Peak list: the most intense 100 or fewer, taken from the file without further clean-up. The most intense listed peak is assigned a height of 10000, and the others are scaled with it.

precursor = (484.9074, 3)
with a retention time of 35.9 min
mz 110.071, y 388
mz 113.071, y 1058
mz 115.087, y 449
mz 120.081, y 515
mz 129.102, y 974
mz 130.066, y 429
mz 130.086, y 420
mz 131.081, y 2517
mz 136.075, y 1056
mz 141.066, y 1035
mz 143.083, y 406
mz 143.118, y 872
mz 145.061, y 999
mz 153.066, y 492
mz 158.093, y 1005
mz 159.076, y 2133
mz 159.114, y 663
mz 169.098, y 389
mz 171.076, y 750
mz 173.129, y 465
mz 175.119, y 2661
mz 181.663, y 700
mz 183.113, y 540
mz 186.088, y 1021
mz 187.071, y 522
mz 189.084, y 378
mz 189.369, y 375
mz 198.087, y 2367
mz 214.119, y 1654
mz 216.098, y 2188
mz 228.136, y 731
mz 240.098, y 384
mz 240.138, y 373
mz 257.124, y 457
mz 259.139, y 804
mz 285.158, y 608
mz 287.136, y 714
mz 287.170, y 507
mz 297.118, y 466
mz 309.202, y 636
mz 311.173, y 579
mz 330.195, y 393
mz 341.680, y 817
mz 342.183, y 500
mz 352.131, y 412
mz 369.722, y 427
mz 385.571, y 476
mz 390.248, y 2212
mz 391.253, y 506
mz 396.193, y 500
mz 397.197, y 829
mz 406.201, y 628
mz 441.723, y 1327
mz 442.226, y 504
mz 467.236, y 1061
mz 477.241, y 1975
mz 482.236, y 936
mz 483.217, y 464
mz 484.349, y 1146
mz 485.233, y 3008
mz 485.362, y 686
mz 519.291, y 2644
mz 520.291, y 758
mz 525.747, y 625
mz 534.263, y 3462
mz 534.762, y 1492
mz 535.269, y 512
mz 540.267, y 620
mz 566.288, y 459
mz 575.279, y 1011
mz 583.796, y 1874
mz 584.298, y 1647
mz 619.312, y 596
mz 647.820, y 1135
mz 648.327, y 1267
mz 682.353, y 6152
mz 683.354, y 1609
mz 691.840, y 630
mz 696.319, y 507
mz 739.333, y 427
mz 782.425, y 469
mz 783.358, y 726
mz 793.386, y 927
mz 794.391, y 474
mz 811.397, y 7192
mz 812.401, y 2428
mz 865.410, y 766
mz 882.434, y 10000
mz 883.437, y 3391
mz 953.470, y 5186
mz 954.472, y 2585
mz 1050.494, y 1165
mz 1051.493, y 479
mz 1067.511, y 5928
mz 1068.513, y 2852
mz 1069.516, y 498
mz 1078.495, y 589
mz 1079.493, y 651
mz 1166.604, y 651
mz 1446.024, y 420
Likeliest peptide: ASGAVNAAEYESKR
Assignment confidence: 99%
Calculated monoisotopic mass: 1451.7005 Da | Precursor mass error: -0.1 ppm | Share of listed intensity explained: 79% | Cleavages seen: 11 of 13 | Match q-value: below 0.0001 | Source protein: Probable membrane protein (Rv0686, I6XVZ6)
Marked peaks: 882.434 [y7] | 811.397 [y6] | 682.353 [y5] | 1067.511 [y9] | 953.470 [y8] | 534.263 [y9^2] | 883.437 [y7 13C] | 1068.513 [y9 13C] | 175.119 [y1] | 519.291 [y4] | 954.472 [y8 13C] | 131.081 [a2] | 812.401 [y6 13C] | 198.087 [b3-H2O] | 390.248 [y3] | 216.098 [b3] | 159.076 [b2] | 477.241 [y8^2] | 583.796 [y10^2] | 214.119 [internal VN] | 584.298 [y10^2 13C] | 683.354 [y5 13C] | 534.762 [y9^2 13C] | 441.723 [y7^2] | 648.327 [y12^2 13C] | 1050.494 [y9-NH3] | 647.820 [y12^2] | 136.075 [Y immonium] | 141.066 [b2-H2O] | 186.088 [internal NA] | 575.279 [y10-NH3^2] | 158.093 [y1-NH3] | 145.061 [internal SG] | 482.236 [b6-H2O] | 793.386 [y6-H2O] | 397.197 [y6-H2O^2] | 341.680 [y5^2] | 259.139 [a4] | 865.410 [y7-NH3] | 520.291 [y4 13C] | 228.136 [internal GAV] | 287.136 [b4] | 406.201 [y6^2] | 525.747 [y9-NH3^2] | 285.158 [internal AVN] | 619.312 [y11^2] | 391.253 [y3 13C] | 442.226 [y7^2 13C] | 342.183 [y5^2 13C] | 1069.516 [y9 13C2] | 1051.493 [y9-NH3 13C] | 794.391 [y6-H2O 13C] | 483.217 [b6-NH3] | 257.124 [internal NAA] | 115.087 [internal AA-CO] | 143.083 [internal AA]

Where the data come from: Derived from Mycobacterium tuberculosis H37Rv. The digesting enzyme was trypsin. Recorded on Orbitrap Eclipse.